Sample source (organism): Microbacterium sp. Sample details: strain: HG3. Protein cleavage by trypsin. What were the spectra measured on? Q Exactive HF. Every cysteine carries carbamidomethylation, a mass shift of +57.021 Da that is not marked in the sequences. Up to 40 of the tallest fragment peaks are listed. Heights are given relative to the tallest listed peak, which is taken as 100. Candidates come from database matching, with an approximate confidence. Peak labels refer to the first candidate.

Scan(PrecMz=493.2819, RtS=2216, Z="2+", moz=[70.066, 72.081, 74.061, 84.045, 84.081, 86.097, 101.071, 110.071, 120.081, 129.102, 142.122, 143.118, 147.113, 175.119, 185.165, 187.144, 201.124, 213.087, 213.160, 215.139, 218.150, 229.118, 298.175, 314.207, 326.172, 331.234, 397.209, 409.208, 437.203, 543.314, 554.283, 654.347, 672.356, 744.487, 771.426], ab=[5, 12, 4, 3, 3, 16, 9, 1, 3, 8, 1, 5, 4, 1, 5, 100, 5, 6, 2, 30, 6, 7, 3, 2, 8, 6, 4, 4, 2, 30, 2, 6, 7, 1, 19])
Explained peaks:
70.066  P immonium
72.081  V immonium
74.061  a1
84.045  E-H2O immonium
84.081  K-NH3 immonium
86.097  L/I immonium
129.102  y1-H2O
147.113  y1
185.165  int LV-CO
187.144  a2
201.124  y2-NH3
213.087  int PD
213.160  int LV
215.139  b2
218.150  y2
229.118  int VE
314.207  b3
326.172  int VEP
331.234  y3
397.209  int PDIA
543.314  y5
654.347  y6-H2O
672.356  y6
771.426  y7
Best match: TLVEPDIAK
Estimated confidence: 0.99
Calculated monoisotopic mass: 984.5492 Da | Precursor mass error: +0.1 ppm | Observed mass: 984.549 Da | Stretches of unproven order: T1-L2, P5-D6